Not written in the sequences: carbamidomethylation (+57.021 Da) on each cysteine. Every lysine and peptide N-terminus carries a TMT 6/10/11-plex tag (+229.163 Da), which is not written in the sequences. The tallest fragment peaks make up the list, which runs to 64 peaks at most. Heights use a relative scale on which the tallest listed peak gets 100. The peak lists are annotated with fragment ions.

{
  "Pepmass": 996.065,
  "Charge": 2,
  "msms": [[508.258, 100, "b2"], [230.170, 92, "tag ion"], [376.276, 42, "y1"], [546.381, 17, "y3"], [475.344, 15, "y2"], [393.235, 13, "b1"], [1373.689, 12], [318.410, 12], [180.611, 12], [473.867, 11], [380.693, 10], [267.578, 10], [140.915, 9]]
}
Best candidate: YDPLGDNTGALVAVK, probability 0.90
Mods: only the fixed ones
Elemental formula: C84[13C]8H149N19[15N]2O27
Calculated monoisotopic mass: 1990.1141 Da
Backbone bonds with an ion: 5 of 14
Protein match: Tyrosine-protein kinase JAK3 (JAK3, P52333)
Residues: 841-855
Organism: Homo sapiens

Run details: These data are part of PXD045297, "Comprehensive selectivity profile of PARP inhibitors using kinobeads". The sample was taken from Homo sapiens. The sample: material: lysate mix of HEK293, K-562, HepG2 cells and placenta; method: kinobeads pull-down, TMT labelled. Proteins were cut into peptides with trypsin.